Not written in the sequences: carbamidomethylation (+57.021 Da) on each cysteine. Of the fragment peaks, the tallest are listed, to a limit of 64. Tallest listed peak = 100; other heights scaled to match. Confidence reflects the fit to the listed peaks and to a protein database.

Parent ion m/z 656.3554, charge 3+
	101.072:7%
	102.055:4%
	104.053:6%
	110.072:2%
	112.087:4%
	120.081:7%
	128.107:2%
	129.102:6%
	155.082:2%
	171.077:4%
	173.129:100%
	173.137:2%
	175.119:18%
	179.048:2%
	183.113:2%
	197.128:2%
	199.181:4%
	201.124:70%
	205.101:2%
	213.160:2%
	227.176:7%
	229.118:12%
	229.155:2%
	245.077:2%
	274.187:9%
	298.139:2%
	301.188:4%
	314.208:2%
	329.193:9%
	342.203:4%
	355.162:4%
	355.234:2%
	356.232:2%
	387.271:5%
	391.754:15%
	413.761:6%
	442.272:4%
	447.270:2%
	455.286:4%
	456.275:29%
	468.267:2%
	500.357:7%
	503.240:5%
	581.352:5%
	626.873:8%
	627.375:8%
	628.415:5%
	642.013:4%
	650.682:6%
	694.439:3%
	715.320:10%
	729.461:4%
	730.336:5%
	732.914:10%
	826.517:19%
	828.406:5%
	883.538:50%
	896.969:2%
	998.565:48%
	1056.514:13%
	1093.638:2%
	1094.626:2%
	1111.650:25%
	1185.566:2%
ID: MTNRPDLIDEALLRPGR
Posterior probability: 99%
Alternatives: -
Theoretical neutral mass: 1966.0418 Da; Mass error: +1.3 ppm; Source protein: Vesicle-fusing ATPase (NSF, P46459); Protein positions: 372-388; Organism: Homo sapiens
Fragment ions:
	101.072:7% <none>
	102.055:4% <imm. E>
	104.053:6% <imm. M>
	110.072:2% <none>
	112.087:4% <imm. R-17>
	120.081:7% <none>
	128.107:2% <none>
	129.102:6% <none>
	155.082:2% <none>
	171.077:4% <none>
	173.129:100% <none>
	173.137:2% <none>
	175.119:18% <y1>
	179.048:2% <none>
	183.113:2% <none>
	197.128:2% <none>
	199.181:4% <none>
	201.124:70% <none>
	205.101:2% <a2>
	213.160:2% <none>
	227.176:7% <none>
	229.118:12% <none>
	229.155:2% <none>
	245.077:2% <none>
	274.187:9% <none>
	298.139:2% <none>
	301.188:4% <none>
	314.208:2% <none>
	329.193:9% <y3>
	342.203:4% <int. DLI>
	355.162:4% <none>
	355.234:2% <none>
	356.232:2% <y6^2>
	387.271:5% <none>
	391.754:15% <y7^2>
	413.761:6% <none>
	442.272:4% <none>
	447.270:2% <y8-18^2>
	455.286:4% <none>
	456.275:29% <y8^2>
	468.267:2% <y4-17>
	500.357:7% <none>
	503.240:5% <b4>
	581.352:5% <y5-17>
	626.873:8% <y11^2>
	627.375:8% <y11^2 13C>
	628.415:5% <none>
	642.013:4% <none>
	650.682:6% <p-17^3>
	694.439:3% <y6-17>
	715.320:10% <b6>
	729.461:4% <none>
	730.336:5% <none>
	732.914:10% <y13^2>
	826.517:19% <none>
	828.406:5% <b7>
	883.538:50% <none>
	896.969:2% <b16^2>
	998.565:48% <none>
	1056.514:13% <b9>
	1093.638:2% <none>
	1094.626:2% <none>
	1111.650:25% <none>
	1185.566:2% <b10>

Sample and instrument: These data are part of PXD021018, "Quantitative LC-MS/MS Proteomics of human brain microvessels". Source organism: Homo sapiens. Recorded for this sample: material: brain microvessels; extract: tryptic peptides (FASP). Proteolytic enzyme: trypsin. Fragmentation by HCD; spectra measured on Q Exactive HF.